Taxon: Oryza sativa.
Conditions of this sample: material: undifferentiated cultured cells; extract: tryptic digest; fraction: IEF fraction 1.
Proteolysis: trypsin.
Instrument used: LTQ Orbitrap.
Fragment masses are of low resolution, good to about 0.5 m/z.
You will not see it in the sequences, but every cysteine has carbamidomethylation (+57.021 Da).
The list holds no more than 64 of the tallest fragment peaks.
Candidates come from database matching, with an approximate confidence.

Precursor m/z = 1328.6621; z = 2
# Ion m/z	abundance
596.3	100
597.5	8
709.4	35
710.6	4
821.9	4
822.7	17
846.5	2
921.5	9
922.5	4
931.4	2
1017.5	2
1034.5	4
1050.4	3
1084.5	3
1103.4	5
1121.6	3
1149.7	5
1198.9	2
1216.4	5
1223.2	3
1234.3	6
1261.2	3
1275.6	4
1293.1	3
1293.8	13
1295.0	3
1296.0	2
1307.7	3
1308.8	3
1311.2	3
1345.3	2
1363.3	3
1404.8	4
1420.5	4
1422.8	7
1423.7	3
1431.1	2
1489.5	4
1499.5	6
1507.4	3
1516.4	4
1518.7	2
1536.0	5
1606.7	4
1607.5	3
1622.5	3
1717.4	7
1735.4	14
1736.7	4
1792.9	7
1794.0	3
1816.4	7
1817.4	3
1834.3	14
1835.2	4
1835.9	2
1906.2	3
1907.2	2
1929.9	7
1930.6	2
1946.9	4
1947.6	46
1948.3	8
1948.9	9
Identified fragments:
596.3: y6
709.4: y7 +I
822.7: y8 +I
1034.5: y10 +IV
1149.7: y11 +D
1293.8: y13 +GS
1422.8: y14 +E
1536.0: y15 +L
1792.9: y18 +GEA
1906.2: y19 +L
1050.4: b10
1121.6: b11 +A
1420.5: b14 +LEG
1622.5: b16 +SD
1947.6: b19 +IVI
1275.6: y13-H2O
1404.8: y14-H2O
1518.7: y15-NH3
846.5: b8-H2O
1103.4: b11-H2O
1216.4: b12-H2O
1489.5: b15-H2O
1929.9: b19-H2O
921.5: y9 or b9
597.5: y6 iso1
710.6: y7 iso1
1423.7: y14 iso1
1794.0: y18 iso1
1907.2: y19 iso1
Best candidate: GFMGDDQLGEALEGSDIVIIPAGVPR 99%
Intensity explained: 67% | Protein's organism: Oryza sativa | Precursor neutral mass: 2655.310 Da | Order taken from the database: G1-Q7, G9-E10, I17-V18, P21-R26